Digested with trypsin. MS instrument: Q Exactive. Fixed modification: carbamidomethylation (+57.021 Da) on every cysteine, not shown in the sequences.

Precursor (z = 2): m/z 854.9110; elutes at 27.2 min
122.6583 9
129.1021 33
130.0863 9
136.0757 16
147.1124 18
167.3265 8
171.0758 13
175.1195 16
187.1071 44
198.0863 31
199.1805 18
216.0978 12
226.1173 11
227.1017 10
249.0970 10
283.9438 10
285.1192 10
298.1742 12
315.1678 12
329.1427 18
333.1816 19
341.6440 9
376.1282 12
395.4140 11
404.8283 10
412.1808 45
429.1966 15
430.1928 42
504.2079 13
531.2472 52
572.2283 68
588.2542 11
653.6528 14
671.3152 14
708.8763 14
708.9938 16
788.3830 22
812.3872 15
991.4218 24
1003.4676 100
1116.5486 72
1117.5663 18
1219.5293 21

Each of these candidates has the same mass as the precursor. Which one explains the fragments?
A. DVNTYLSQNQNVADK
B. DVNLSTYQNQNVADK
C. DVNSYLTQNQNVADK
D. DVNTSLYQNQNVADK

A

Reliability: 0.99
Ions assigned:
y1-H2O	129.10
y1-NH3	130.09
Imm-Y	136.08
y1	147.11
a2	187.11
NT-H2O internal	198.09
NT internal	216.10
y3-H2O	315.17
b3	329.14
y3	333.18
b4-H2O	412.18
b4	430.19
y7	788.38
y9	1003.47
y10	1116.55